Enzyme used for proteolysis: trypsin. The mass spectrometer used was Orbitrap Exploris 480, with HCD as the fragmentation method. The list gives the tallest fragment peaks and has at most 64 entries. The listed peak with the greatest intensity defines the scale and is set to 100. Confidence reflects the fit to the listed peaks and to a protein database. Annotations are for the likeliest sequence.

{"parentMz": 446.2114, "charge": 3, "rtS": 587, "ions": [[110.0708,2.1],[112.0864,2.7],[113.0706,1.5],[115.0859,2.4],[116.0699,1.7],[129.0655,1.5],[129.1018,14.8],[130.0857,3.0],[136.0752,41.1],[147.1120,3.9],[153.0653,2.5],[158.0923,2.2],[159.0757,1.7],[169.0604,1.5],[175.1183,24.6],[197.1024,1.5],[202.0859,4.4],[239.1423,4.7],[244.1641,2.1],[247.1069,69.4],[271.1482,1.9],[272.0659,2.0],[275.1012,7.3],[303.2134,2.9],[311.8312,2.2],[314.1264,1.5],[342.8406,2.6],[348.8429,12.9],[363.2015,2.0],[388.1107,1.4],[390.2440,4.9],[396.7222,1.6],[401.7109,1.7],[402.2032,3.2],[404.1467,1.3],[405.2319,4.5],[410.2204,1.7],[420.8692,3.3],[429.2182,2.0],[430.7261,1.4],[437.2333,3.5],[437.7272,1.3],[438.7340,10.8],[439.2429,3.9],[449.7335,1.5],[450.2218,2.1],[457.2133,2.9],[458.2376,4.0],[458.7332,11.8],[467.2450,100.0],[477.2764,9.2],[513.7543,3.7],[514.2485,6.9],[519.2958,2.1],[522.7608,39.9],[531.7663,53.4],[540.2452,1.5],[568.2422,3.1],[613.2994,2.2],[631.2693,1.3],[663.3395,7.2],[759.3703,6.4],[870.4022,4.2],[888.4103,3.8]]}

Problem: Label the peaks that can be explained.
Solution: 467.2450 y9^2 | 247.1069 a2 | 531.7663 y10^2 | 136.0752 immonium Y | 522.7608 y10-H2O^2 | 175.1183 y1 | 458.7332 y9-NH3^2 | 438.7340 y8^2 | 477.2764 y4 | 275.1012 b2 | 663.3395 y6 | 390.2440 y3 | 239.1423 y4^2 | 458.2376 y9-H2O^2 | 303.2134 y2 | 112.0864 immonium R-NH3 | 613.2994 y11^2 | 158.0923 y1-NH3 | 311.8312 y9^3 | 271.1482 internal GGR | 410.2204 y7^2 | 401.7109 y7-NH3^2 | 404.1467 b3

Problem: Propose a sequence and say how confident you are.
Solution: (pyro)-EYEGGRGESSKR
Confidence in the match: 90%